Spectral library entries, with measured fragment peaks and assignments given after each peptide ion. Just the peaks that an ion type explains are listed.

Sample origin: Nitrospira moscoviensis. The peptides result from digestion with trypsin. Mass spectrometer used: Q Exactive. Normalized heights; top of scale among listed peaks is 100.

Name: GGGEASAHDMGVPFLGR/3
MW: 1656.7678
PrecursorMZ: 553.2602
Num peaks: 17
115.049 11 b2
120.080 10 Imm-F
158.091 8 y1-NH3
172.070 11 b3
175.118 35 y1
232.139 7 y2
295.174 52 y5^2
345.222 30 y3
492.291 31 y4
564.784 10 y10^2
572.318 8 y5-NH3
589.342 100 y5
745.437 11 y7
876.478 12 y8
913.342 6 b10
970.353 18 b11
991.505 12 y9
Probability: 99%

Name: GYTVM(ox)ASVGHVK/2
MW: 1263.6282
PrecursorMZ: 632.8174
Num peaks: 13
110.071 46 Imm-H
129.101 81 y1-H2O
130.086 36 y1-NH3
136.075 53 Imm-Y
147.113 43 y1
193.097 100 a2
221.090 64 b2
304.128 80 b3-H2O
322.140 51 b3
440.258 62 y4
697.393 45 y7
780.429 49 y8-CH4SO
844.418 69 y8
Probability: 99%

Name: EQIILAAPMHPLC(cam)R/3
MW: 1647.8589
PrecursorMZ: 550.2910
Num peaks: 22
175.118 25 y1
241.080 9 b2-NH3
256.164 11 internal LAA
258.107 45 b2
298.211 18 internal ILA
340.257 6 internal IIL
341.674 38 y5^2
353.180 35 b3-H2O
366.156 15 internal PMH
371.194 9 b3
455.720 53 y7^2
466.263 6 b4-H2O
491.238 15 y8^2
526.756 9 y9^2
528.260 9 y4-NH3
545.283 100 y4
682.342 32 y5
813.382 15 y6
910.433 63 y7
981.469 17 y8
1052.507 18 y9
1165.592 7 y10
Probability: 99%

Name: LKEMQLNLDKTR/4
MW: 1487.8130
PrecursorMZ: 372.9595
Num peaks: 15
104.053 20 Imm-M
112.086 10 Imm-R-NH3
158.092 15 y1-NH3
175.118 100 y1
242.185 11 b2
276.166 31 y2
316.689 12 y5^2
371.228 15 b3
404.260 49 y3
485.766 16 b8^2
519.288 48 y4
632.372 33 y5
729.387 8 y6-NH3
746.404 16 y6
859.493 8 y7
Probability: 99%